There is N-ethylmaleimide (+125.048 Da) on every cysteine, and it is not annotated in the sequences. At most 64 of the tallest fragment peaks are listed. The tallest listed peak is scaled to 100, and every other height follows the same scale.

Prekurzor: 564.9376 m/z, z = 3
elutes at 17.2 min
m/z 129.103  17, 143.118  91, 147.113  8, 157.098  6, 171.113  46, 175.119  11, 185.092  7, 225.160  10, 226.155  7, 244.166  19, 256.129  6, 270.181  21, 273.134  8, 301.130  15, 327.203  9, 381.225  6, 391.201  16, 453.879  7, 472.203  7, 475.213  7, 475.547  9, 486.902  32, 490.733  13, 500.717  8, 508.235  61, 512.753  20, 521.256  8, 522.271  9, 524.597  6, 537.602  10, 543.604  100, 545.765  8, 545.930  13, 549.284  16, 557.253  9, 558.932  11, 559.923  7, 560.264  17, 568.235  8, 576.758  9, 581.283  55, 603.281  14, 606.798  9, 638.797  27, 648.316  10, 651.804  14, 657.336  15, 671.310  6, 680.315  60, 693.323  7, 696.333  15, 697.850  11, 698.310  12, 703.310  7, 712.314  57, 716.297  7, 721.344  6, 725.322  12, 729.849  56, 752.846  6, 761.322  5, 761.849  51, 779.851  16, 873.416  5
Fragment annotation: 147.113 [y1]; 244.166 [y2]; 391.201 [y3]; 603.281 [y5]; 512.753 [y9 2+]; 581.283 [y10 2+]; 638.797 [y11 2+]; 712.314 [y12 2+]; 475.213 [y12 3+]; 761.849 [y13 2+]; 508.235 [y13 3+]; 545.930 [y14 3+]; 171.113 [b2]; 270.181 [b3]; 545.765 [b10 2+]; 651.804 [b12 2+]; 725.322 [b13 2+]; 129.103 [y1-H2O]; 226.155 [y2-H2O]; 327.203 [y3-CH4SO]; 549.284 [y10-CH4SO 2+]; 606.798 [y11-CH4SO 2+]; 680.315 [y12-CH4SO 2+]; 703.310 [y12-H2O 2+]; 729.849 [y13-CH4SO 2+]; 752.846 [y13-H2O 2+]; 143.118 [a2]; 543.604 [precursor-CH4SO 3+]; 558.932 [precursor-H2O 3+]; 475.547 [y12 3+ M+1]
Proposed sequence: GLVM(ox)DHGARHPDM(ox)PK
Estimated probability: 99%
Other contenders: none
Modified residues: oxidation on M4 and oxidation on M13; Molecular formula: C70H113N23O22S2; Error: +2.2 ppm; From protein: Chaperonin containing TCP1 subunit 6 (CCT6, Q9VXQ5); Organism: Drosophila melanogaster; Precursor neutral mass: 1691.791 Da; Order taken from the database: G7-H10, P11-D12

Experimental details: Species: Drosophila melanogaster. Sample details: strain: S2R+; material: cells; silac mix: Hakai knockdown (heavy) vs lacZ control knockdown (light), forward. The proteins underwent trypsin digestion. Spectra were recorded on Q Exactive Plus using HCD fragmentation.